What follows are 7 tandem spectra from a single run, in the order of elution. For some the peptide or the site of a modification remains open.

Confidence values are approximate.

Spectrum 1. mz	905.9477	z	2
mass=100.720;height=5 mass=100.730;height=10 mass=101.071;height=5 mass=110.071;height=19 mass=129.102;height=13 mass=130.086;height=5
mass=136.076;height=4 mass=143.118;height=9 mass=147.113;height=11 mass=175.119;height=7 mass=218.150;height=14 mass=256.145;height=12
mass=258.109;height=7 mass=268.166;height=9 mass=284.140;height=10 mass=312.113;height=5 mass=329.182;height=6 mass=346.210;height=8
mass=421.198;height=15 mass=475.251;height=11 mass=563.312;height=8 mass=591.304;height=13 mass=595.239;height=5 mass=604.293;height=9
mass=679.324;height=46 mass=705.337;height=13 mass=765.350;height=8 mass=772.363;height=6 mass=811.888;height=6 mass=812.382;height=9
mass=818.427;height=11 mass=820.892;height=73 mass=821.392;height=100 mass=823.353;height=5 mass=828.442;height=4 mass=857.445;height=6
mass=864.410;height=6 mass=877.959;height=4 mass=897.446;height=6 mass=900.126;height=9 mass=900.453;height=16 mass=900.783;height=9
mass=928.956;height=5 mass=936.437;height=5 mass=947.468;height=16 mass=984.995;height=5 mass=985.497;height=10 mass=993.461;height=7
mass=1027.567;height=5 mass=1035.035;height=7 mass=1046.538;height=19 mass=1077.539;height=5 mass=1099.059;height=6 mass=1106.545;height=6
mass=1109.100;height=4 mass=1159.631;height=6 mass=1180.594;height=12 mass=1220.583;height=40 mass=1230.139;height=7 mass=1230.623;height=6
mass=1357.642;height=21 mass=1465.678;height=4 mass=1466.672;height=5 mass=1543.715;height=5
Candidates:
1. GLPWHC[Propionamide]VELTEEQAK - 0.90
Explained peaks:
mass=100.720;height=5 [n/a] mass=100.730;height=10 [n/a] mass=101.071;height=5 [Q immonium] mass=110.071;height=19 [H immonium] mass=129.102;height=13 [y1-H2O] mass=130.086;height=5 [y1-NH3]
mass=136.076;height=4 [n/a] mass=143.118;height=9 [a2] mass=147.113;height=11 [y1] mass=175.119;height=7 [n/a] mass=218.150;height=14 [y2] mass=256.145;height=12 [int. PW-CO]
mass=258.109;height=7 [int. EQ] mass=268.166;height=9 [b3] mass=284.140;height=10 [int. PW] mass=312.113;height=5 [int. HC[Propionamide]] mass=329.182;height=6 [y3-NH3] mass=346.210;height=8 [y3]
mass=421.198;height=15 [int. PWH] mass=475.251;height=11 [y4] mass=563.312;height=8 [a5] mass=591.304;height=13 [b5] mass=595.239;height=5 [n/a] mass=604.293;height=9 [y5]
mass=679.324;height=46 [y11++] mass=705.337;height=13 [y6] mass=765.350;height=8 [b6] mass=772.363;height=6 [y12++] mass=811.888;height=6 [y13-H2O++] mass=812.382;height=9 [y13-NH3++]
mass=818.427;height=11 [y7] mass=820.892;height=73 [y13++] mass=821.392;height=100 [y13++ 13C] mass=823.353;height=5 [int. PWHC[Propionamide]VE] mass=828.442;height=4 [n/a] mass=857.445;height=6 [n/a]
mass=864.410;height=6 [n/a] mass=877.959;height=4 [n/a] mass=897.446;height=6 [n/a] mass=900.126;height=9 [n/a] mass=900.453;height=16 [n/a] mass=900.783;height=9 [n/a]
mass=928.956;height=5 [n/a] mass=936.437;height=5 [n/a] mass=947.468;height=16 [y8] mass=984.995;height=5 [n/a] mass=985.497;height=10 [n/a] mass=993.461;height=7 [b8]
mass=1027.567;height=5 [n/a] mass=1035.035;height=7 [n/a] mass=1046.538;height=19 [y9] mass=1077.539;height=5 [n/a] mass=1099.059;height=6 [n/a] mass=1106.545;height=6 [b9]
mass=1109.100;height=4 [n/a] mass=1159.631;height=6 [n/a] mass=1180.594;height=12 [n/a] mass=1220.583;height=40 [y10] mass=1230.139;height=7 [n/a] mass=1230.623;height=6 [n/a]
mass=1357.642;height=21 [y11] mass=1465.678;height=4 [b12] mass=1466.672;height=5 [b12 13C] mass=1543.715;height=5 [y12]

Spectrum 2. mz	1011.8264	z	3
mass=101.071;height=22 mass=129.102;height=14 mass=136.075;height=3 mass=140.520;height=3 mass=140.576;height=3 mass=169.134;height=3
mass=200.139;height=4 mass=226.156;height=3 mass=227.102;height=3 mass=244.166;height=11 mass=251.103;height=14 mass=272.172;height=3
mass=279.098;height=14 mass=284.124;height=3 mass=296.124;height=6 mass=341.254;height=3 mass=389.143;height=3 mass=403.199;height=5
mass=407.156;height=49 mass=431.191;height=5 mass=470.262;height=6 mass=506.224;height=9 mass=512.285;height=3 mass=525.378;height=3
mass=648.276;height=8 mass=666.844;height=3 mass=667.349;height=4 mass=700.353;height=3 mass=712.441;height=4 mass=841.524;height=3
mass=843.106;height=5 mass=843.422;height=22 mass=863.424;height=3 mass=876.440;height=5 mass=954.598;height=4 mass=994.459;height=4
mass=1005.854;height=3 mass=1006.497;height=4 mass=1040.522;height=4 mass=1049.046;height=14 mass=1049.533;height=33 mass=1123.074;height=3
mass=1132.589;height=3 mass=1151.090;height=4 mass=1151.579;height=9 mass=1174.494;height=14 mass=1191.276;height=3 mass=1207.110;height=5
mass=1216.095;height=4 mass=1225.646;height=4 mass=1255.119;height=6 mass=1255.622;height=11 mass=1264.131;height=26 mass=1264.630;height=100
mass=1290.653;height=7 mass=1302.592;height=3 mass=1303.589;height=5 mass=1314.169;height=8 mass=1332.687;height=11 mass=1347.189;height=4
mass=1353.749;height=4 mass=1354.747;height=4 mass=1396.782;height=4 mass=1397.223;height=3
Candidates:
1. DYQVPEGFPGATGKLAVKPQWDCAPSRD selected as M+1 - 0.85
Explained peaks:
mass=101.071;height=22 [Q immonium] mass=129.102;height=14 [n/a] mass=136.075;height=3 [Y immonium] mass=140.520;height=3 [n/a] mass=140.576;height=3 [n/a] mass=169.134;height=3 [n/a]
mass=200.139;height=4 [n/a] mass=226.156;height=3 [n/a] mass=227.102;height=3 [n/a] mass=244.166;height=11 [n/a] mass=251.103;height=14 [a2] mass=272.172;height=3 [n/a]
mass=279.098;height=14 [b2] mass=284.124;height=3 [int. PEG] mass=296.124;height=6 [n/a] mass=341.254;height=3 [n/a] mass=389.143;height=3 [b3-H2O] mass=403.199;height=5 [n/a]
mass=407.156;height=49 [b3] mass=431.191;height=5 [int. PEGF] mass=470.262;height=6 [n/a] mass=506.224;height=9 [b4] mass=512.285;height=3 [int. PGATGK] mass=525.378;height=3 [n/a]
mass=648.276;height=8 [y6] mass=666.844;height=3 [n/a] mass=667.349;height=4 [n/a] mass=700.353;height=3 [n/a] mass=712.441;height=4 [n/a] mass=841.524;height=3 [n/a]
mass=843.106;height=5 [n/a] mass=843.422;height=22 [n/a] mass=863.424;height=3 [n/a] mass=876.440;height=5 [n/a] mass=954.598;height=4 [n/a] mass=994.459;height=4 [n/a]
mass=1005.854;height=3 [n/a] mass=1006.497;height=4 [n/a] mass=1040.522;height=4 [y20-NH3++] mass=1049.046;height=14 [y20++] mass=1049.533;height=33 [n/a] mass=1123.074;height=3 [n/a]
mass=1132.589;height=3 [n/a] mass=1151.090;height=4 [y22++] mass=1151.579;height=9 [n/a] mass=1174.494;height=14 [y10] mass=1191.276;height=3 [n/a] mass=1207.110;height=5 [n/a]
mass=1216.095;height=4 [n/a] mass=1225.646;height=4 [n/a] mass=1255.119;height=6 [y24-H2O++] mass=1255.622;height=11 [y24-NH3++] mass=1264.131;height=26 [y24++] mass=1264.630;height=100 [y24++ 13C]
mass=1290.653;height=7 [n/a] mass=1302.592;height=3 [y11] mass=1303.589;height=5 [y11 13C] mass=1314.169;height=8 [n/a] mass=1332.687;height=11 [n/a] mass=1347.189;height=4 [n/a]
mass=1353.749;height=4 [n/a] mass=1354.747;height=4 [n/a] mass=1396.782;height=4 [n/a] mass=1397.223;height=3 [n/a]

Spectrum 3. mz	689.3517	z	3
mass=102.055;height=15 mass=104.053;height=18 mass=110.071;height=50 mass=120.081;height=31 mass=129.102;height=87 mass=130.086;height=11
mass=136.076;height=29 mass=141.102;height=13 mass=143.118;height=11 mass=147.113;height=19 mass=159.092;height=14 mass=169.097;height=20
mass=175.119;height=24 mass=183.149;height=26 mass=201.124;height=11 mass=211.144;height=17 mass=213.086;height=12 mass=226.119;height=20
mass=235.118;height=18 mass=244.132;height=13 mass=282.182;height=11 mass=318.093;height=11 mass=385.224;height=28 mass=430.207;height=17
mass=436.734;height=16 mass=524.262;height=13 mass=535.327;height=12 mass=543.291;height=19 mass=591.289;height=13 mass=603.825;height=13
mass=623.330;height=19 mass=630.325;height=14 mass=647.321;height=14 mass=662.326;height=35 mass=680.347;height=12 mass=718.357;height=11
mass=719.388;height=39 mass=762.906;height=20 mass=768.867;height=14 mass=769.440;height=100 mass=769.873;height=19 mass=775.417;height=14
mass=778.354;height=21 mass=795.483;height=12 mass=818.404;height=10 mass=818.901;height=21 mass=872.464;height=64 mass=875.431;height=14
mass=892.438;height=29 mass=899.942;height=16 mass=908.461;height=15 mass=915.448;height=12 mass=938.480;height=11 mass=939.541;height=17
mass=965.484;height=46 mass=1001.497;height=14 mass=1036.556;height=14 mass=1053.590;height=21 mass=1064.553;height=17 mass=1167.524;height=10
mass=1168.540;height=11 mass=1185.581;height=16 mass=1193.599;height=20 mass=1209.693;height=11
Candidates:
1. VAVRGFYDGVEPIATWER selected as M+1 - 0.90
Explained peaks:
mass=102.055;height=15 [E immonium] mass=104.053;height=18 [n/a] mass=110.071;height=50 [n/a] mass=120.081;height=31 [F immonium] mass=129.102;height=87 [n/a] mass=130.086;height=11 [n/a]
mass=136.076;height=29 [Y immonium] mass=141.102;height=13 [n/a] mass=143.118;height=11 [a2] mass=147.113;height=19 [n/a] mass=159.092;height=14 [W immonium] mass=169.097;height=20 [n/a]
mass=175.119;height=24 [y1] mass=183.149;height=26 [n/a] mass=201.124;height=11 [n/a] mass=211.144;height=17 [n/a] mass=213.086;height=12 [n/a] mass=226.119;height=20 [n/a]
mass=235.118;height=18 [n/a] mass=244.132;height=13 [n/a] mass=282.182;height=11 [int. PIA] mass=318.093;height=11 [n/a] mass=385.224;height=28 [n/a] mass=430.207;height=17 [n/a]
mass=436.734;height=16 [y7++] mass=524.262;height=13 [b10-NH3++] mass=535.327;height=12 [n/a] mass=543.291;height=19 [n/a] mass=591.289;height=13 [y4] mass=603.825;height=13 [n/a]
mass=623.330;height=19 [n/a] mass=630.325;height=14 [n/a] mass=647.321;height=14 [n/a] mass=662.326;height=35 [y5] mass=680.347;height=12 [n/a] mass=718.357;height=11 [n/a]
mass=719.388;height=39 [n/a] mass=762.906;height=20 [n/a] mass=768.867;height=14 [n/a] mass=769.440;height=100 [n/a] mass=769.873;height=19 [n/a] mass=775.417;height=14 [y6]
mass=778.354;height=21 [n/a] mass=795.483;height=12 [n/a] mass=818.404;height=10 [n/a] mass=818.901;height=21 [n/a] mass=872.464;height=64 [y7] mass=875.431;height=14 [n/a]
mass=892.438;height=29 [n/a] mass=899.942;height=16 [n/a] mass=908.461;height=15 [b8] mass=915.448;height=12 [n/a] mass=938.480;height=11 [n/a] mass=939.541;height=17 [n/a]
mass=965.484;height=46 [b9] mass=1001.497;height=14 [y8] mass=1036.556;height=14 [a10] mass=1053.590;height=21 [n/a] mass=1064.553;height=17 [b10] mass=1167.524;height=10 [n/a]
mass=1168.540;height=11 [n/a] mass=1185.581;height=16 [n/a] mass=1193.599;height=20 [b11] mass=1209.693;height=11 [n/a]

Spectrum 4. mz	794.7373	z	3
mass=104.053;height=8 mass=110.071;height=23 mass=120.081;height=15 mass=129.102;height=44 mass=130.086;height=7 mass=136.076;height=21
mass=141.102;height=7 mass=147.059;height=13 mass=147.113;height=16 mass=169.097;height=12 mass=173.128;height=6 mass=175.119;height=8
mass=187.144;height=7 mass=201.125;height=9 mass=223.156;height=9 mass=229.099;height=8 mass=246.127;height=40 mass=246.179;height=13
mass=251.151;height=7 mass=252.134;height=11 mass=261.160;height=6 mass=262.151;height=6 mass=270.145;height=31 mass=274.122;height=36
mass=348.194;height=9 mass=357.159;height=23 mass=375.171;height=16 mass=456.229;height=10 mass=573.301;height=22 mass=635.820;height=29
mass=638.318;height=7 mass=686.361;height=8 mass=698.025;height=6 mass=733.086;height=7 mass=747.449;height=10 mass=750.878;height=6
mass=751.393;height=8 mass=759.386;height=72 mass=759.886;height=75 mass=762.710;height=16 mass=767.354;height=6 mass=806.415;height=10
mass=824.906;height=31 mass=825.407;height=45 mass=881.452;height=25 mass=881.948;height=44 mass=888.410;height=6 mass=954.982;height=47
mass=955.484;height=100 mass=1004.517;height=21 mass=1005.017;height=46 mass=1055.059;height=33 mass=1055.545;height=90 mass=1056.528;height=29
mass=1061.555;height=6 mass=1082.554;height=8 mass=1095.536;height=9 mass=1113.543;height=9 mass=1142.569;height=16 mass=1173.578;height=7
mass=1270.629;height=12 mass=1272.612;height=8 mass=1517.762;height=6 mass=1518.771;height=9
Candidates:
1. VC[Propionamide]TVFLMPPRDTAELSSSMVK - 0.75
Explained peaks:
mass=104.053;height=8 [M immonium] mass=110.071;height=23 [n/a] mass=120.081;height=15 [F immonium] mass=129.102;height=44 [y1-H2O] mass=130.086;height=7 [y1-NH3] mass=136.076;height=21 [n/a]
mass=141.102;height=7 [n/a] mass=147.059;height=13 [n/a] mass=147.113;height=16 [y1] mass=169.097;height=12 [n/a] mass=173.128;height=6 [n/a] mass=175.119;height=8 [n/a]
mass=187.144;height=7 [n/a] mass=201.125;height=9 [n/a] mass=223.156;height=9 [n/a] mass=229.099;height=8 [n/a] mass=246.127;height=40 [a2] mass=246.179;height=13 [y2]
mass=251.151;height=7 [n/a] mass=252.134;height=11 [n/a] mass=261.160;height=6 [n/a] mass=262.151;height=6 [n/a] mass=270.145;height=31 [n/a] mass=274.122;height=36 [b2]
mass=348.194;height=9 [int. TVF] mass=357.159;height=23 [b3-H2O] mass=375.171;height=16 [b3] mass=456.229;height=10 [b4-H2O] mass=573.301;height=22 [n/a] mass=635.820;height=29 [n/a]
mass=638.318;height=7 [y6] mass=686.361;height=8 [n/a] mass=698.025;height=6 [n/a] mass=733.086;height=7 [n/a] mass=747.449;height=10 [n/a] mass=750.878;height=6 [y14-NH3++]
mass=751.393;height=8 [n/a] mass=759.386;height=72 [y14++] mass=759.886;height=75 [y14++ 13C] mass=762.710;height=16 [n/a] mass=767.354;height=6 [n/a] mass=806.415;height=10 [n/a]
mass=824.906;height=31 [y15++] mass=825.407;height=45 [y15++ 13C] mass=881.452;height=25 [y16++] mass=881.948;height=44 [y16++ 13C] mass=888.410;height=6 [n/a] mass=954.982;height=47 [y17++]
mass=955.484;height=100 [y17++ 13C] mass=1004.517;height=21 [y18++] mass=1005.017;height=46 [y18++ 13C] mass=1055.059;height=33 [n/a] mass=1055.545;height=90 [n/a] mass=1056.528;height=29 [n/a]
mass=1061.555;height=6 [n/a] mass=1082.554;height=8 [n/a] mass=1095.536;height=9 [n/a] mass=1113.543;height=9 [n/a] mass=1142.569;height=16 [n/a] mass=1173.578;height=7 [n/a]
mass=1270.629;height=12 [n/a] mass=1272.612;height=8 [n/a] mass=1517.762;height=6 [y14] mass=1518.771;height=9 [y14 13C]

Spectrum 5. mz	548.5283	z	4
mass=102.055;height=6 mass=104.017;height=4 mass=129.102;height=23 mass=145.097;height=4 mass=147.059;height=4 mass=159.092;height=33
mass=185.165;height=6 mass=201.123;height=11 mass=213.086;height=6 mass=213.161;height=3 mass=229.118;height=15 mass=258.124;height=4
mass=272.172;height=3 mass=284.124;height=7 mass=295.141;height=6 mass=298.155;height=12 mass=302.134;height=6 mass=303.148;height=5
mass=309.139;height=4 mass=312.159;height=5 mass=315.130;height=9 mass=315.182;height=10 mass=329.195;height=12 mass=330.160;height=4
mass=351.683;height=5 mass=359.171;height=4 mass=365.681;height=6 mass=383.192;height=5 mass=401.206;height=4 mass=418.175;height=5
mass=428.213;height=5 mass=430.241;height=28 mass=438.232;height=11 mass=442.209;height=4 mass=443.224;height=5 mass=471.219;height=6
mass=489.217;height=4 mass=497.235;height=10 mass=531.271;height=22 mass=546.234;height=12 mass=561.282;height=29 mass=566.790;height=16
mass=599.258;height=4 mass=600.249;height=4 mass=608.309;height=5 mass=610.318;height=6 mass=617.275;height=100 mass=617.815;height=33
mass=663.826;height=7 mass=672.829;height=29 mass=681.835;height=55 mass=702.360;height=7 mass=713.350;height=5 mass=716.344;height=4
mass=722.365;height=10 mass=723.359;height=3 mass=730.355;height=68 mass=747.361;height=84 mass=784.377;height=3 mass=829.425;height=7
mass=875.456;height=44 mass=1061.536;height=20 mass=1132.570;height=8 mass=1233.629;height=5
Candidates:
1. C[Propionamide]KDAGAIVETAWKWMTGPR - 0.75
Explained peaks:
mass=102.055;height=6 [E immonium] mass=104.017;height=4 [n/a] mass=129.102;height=23 [n/a] mass=145.097;height=4 [n/a] mass=147.059;height=4 [a1] mass=159.092;height=33 [W immonium]
mass=185.165;height=6 [int. IV-CO] mass=201.123;height=11 [int. VE-CO] mass=213.086;height=6 [n/a] mass=213.161;height=3 [int. IV] mass=229.118;height=15 [int. VE] mass=258.124;height=4 [int. AW]
mass=272.172;height=3 [y2] mass=284.124;height=7 [int. ETA-H2O] mass=295.141;height=6 [n/a] mass=298.155;height=12 [n/a] mass=302.134;height=6 [int. ETA] mass=303.148;height=5 [b2]
mass=309.139;height=4 [b6++] mass=312.159;height=5 [n/a] mass=315.130;height=9 [int. DAGA] mass=315.182;height=10 [int. WK] mass=329.195;height=12 [y3] mass=330.160;height=4 [n/a]
mass=351.683;height=5 [n/a] mass=359.171;height=4 [int. TAW] mass=365.681;height=6 [b7++] mass=383.192;height=5 [n/a] mass=401.206;height=4 [int. VETA] mass=418.175;height=5 [b3]
mass=428.213;height=5 [n/a] mass=430.241;height=28 [y4] mass=438.232;height=11 [y7++] mass=442.209;height=4 [n/a] mass=443.224;height=5 [n/a] mass=471.219;height=6 [b9-NH3++]
mass=489.217;height=4 [b4] mass=497.235;height=10 [n/a] mass=531.271;height=22 [y8++] mass=546.234;height=12 [b5] mass=561.282;height=29 [y5] mass=566.790;height=16 [y9++]
mass=599.258;height=4 [b6-H2O] mass=600.249;height=4 [b6-NH3] mass=608.309;height=5 [y10-H2O++] mass=610.318;height=6 [n/a] mass=617.275;height=100 [b6] mass=617.815;height=33 [n/a]
mass=663.826;height=7 [n/a] mass=672.829;height=29 [y11-H2O++] mass=681.835;height=55 [y11++] mass=702.360;height=7 [a7] mass=713.350;height=5 [n/a] mass=716.344;height=4 [n/a]
mass=722.365;height=10 [y12-H2O++] mass=723.359;height=3 [n/a] mass=730.355;height=68 [b7] mass=747.361;height=84 [y6] mass=784.377;height=3 [n/a] mass=829.425;height=7 [b8]
mass=875.456;height=44 [y7] mass=1061.536;height=20 [y8] mass=1132.570;height=8 [y9] mass=1233.629;height=5 [y10]

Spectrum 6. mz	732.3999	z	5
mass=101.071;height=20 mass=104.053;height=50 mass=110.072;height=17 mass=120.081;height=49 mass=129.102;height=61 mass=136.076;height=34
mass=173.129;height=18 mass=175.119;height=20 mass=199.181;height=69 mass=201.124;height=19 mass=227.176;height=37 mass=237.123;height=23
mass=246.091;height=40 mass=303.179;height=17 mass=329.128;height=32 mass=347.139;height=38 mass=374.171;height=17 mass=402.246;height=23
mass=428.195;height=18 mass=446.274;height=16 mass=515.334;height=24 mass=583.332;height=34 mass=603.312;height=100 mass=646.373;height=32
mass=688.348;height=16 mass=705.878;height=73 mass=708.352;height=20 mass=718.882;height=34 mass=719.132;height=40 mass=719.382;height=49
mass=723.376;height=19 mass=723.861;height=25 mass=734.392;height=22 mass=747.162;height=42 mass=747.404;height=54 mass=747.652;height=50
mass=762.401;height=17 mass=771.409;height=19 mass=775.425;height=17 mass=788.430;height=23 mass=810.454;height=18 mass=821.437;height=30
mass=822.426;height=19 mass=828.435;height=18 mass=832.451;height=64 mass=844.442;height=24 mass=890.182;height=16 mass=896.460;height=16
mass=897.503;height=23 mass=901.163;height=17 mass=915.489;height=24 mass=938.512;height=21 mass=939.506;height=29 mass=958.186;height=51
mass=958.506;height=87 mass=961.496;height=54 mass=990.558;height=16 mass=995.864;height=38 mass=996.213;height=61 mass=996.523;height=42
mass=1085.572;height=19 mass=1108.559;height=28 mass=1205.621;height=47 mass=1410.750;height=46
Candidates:
1. MNTVLIIGAGGVGHVVANKCAQLPDIFQNIHLASR selected as M+1 - 0.85
Explained peaks:
mass=101.071;height=20 [Q immonium] mass=104.053;height=50 [M immonium] mass=110.072;height=17 [H immonium] mass=120.081;height=49 [F immonium] mass=129.102;height=61 [n/a] mass=136.076;height=34 [n/a]
mass=173.129;height=18 [n/a] mass=175.119;height=20 [y1] mass=199.181;height=69 [n/a] mass=201.124;height=19 [n/a] mass=227.176;height=37 [n/a] mass=237.123;height=23 [n/a]
mass=246.091;height=40 [b2] mass=303.179;height=17 [n/a] mass=329.128;height=32 [b3-H2O] mass=347.139;height=38 [b3] mass=374.171;height=17 [n/a] mass=402.246;height=23 [n/a]
mass=428.195;height=18 [b4-H2O] mass=446.274;height=16 [y4] mass=515.334;height=24 [n/a] mass=583.332;height=34 [y5] mass=603.312;height=100 [n/a] mass=646.373;height=32 [n/a]
mass=688.348;height=16 [n/a] mass=705.878;height=73 [y12++] mass=708.352;height=20 [n/a] mass=718.882;height=34 [n/a] mass=719.132;height=40 [n/a] mass=719.382;height=49 [n/a]
mass=723.376;height=19 [n/a] mass=723.861;height=25 [n/a] mass=734.392;height=22 [n/a] mass=747.162;height=42 [n/a] mass=747.404;height=54 [n/a] mass=747.652;height=50 [n/a]
mass=762.401;height=17 [n/a] mass=771.409;height=19 [n/a] mass=775.425;height=17 [n/a] mass=788.430;height=23 [n/a] mass=810.454;height=18 [y7] mass=821.437;height=30 [n/a]
mass=822.426;height=19 [n/a] mass=828.435;height=18 [n/a] mass=832.451;height=64 [n/a] mass=844.442;height=24 [y23+++] mass=890.182;height=16 [n/a] mass=896.460;height=16 [n/a]
mass=897.503;height=23 [n/a] mass=901.163;height=17 [n/a] mass=915.489;height=24 [y26+++] mass=938.512;height=21 [y8] mass=939.506;height=29 [n/a] mass=958.186;height=51 [y28+++]
mass=958.506;height=87 [n/a] mass=961.496;height=54 [n/a] mass=990.558;height=16 [n/a] mass=995.864;height=38 [y29+++] mass=996.213;height=61 [n/a] mass=996.523;height=42 [n/a]
mass=1085.572;height=19 [y9] mass=1108.559;height=28 [n/a] mass=1205.621;height=47 [n/a] mass=1410.750;height=46 [y12]

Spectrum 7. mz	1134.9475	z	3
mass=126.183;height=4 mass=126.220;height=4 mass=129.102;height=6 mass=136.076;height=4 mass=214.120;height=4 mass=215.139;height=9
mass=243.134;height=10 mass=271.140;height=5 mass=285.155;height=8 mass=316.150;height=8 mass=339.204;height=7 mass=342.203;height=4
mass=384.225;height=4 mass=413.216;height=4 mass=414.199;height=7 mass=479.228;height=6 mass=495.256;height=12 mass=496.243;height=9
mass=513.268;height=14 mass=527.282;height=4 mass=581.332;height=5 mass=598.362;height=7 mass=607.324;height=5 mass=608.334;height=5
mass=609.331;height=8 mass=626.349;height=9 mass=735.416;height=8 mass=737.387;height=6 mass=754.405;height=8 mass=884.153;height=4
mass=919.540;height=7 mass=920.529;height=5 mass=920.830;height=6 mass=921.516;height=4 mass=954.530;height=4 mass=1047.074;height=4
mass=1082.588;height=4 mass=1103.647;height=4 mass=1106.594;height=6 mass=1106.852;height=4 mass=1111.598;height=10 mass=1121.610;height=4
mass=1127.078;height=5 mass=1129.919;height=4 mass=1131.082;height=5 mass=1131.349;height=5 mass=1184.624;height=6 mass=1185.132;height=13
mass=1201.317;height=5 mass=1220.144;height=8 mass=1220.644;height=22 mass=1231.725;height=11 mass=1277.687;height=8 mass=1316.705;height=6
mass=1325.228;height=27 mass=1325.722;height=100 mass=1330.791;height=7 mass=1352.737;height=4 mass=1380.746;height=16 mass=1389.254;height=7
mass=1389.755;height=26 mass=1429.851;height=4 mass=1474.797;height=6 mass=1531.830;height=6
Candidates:
1. EIVNGIQPIAFENAGWAYVVGAAIAIKKGC[Propionamide]TK - 0.40
Explained peaks:
mass=126.183;height=4 [n/a] mass=126.220;height=4 [n/a] mass=129.102;height=6 [y1-H2O] mass=136.076;height=4 [Y immonium] mass=214.120;height=4 [int. VN] mass=215.139;height=9 [a2]
mass=243.134;height=10 [b2] mass=271.140;height=5 [int. VNG] mass=285.155;height=8 [int. NGI] mass=316.150;height=8 [n/a] mass=339.204;height=7 [int. IQP] mass=342.203;height=4 [b3]
mass=384.225;height=4 [int. IVNG] mass=413.216;height=4 [int. NGIQ] mass=414.199;height=7 [n/a] mass=479.228;height=6 [y4] mass=495.256;height=12 [b5-H2O] mass=496.243;height=9 [b5-NH3]
mass=513.268;height=14 [b5] mass=527.282;height=4 [n/a] mass=581.332;height=5 [n/a] mass=598.362;height=7 [n/a] mass=607.324;height=5 [y5] mass=608.334;height=5 [b6-H2O]
mass=609.331;height=8 [b6-NH3] mass=626.349;height=9 [b6] mass=735.416;height=8 [y6] mass=737.387;height=6 [b7-NH3] mass=754.405;height=8 [b7] mass=884.153;height=4 [n/a]
mass=919.540;height=7 [y8] mass=920.529;height=5 [n/a] mass=920.830;height=6 [n/a] mass=921.516;height=4 [n/a] mass=954.530;height=4 [n/a] mass=1047.074;height=4 [n/a]
mass=1082.588;height=4 [n/a] mass=1103.647;height=4 [y10] mass=1106.594;height=6 [n/a] mass=1106.852;height=4 [n/a] mass=1111.598;height=10 [n/a] mass=1121.610;height=4 [n/a]
mass=1127.078;height=5 [n/a] mass=1129.919;height=4 [n/a] mass=1131.082;height=5 [n/a] mass=1131.349;height=5 [n/a] mass=1184.624;height=6 [y22++] mass=1185.132;height=13 [y22++ 13C]
mass=1201.317;height=5 [n/a] mass=1220.144;height=8 [y23++] mass=1220.644;height=22 [y23++ 13C] mass=1231.725;height=11 [y12] mass=1277.687;height=8 [n/a] mass=1316.705;height=6 [y25-NH3++]
mass=1325.228;height=27 [y25++] mass=1325.722;height=100 [n/a] mass=1330.791;height=7 [y13] mass=1352.737;height=4 [n/a] mass=1380.746;height=16 [y26-NH3++] mass=1389.254;height=7 [y26++]
mass=1389.755;height=26 [b27-H2O++] mass=1429.851;height=4 [y14] mass=1474.797;height=6 [n/a] mass=1531.830;height=6 [n/a]

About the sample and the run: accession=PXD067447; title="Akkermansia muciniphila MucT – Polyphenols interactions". The analysed material came from Akkermansia muciniphila ATCC BAA-835. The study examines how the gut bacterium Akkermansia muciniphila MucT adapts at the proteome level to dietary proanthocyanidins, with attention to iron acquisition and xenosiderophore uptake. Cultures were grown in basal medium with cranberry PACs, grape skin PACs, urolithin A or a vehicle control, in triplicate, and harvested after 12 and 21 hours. Sample details: strain: MucT (ATCC BAA-835); material: cells; medium: basal medium; treatment: vehicle control; time: 21 h. Digestion: trypsin. The instrument in this experiment was Orbitrap Exploris 480; ions were fragmented by HCD.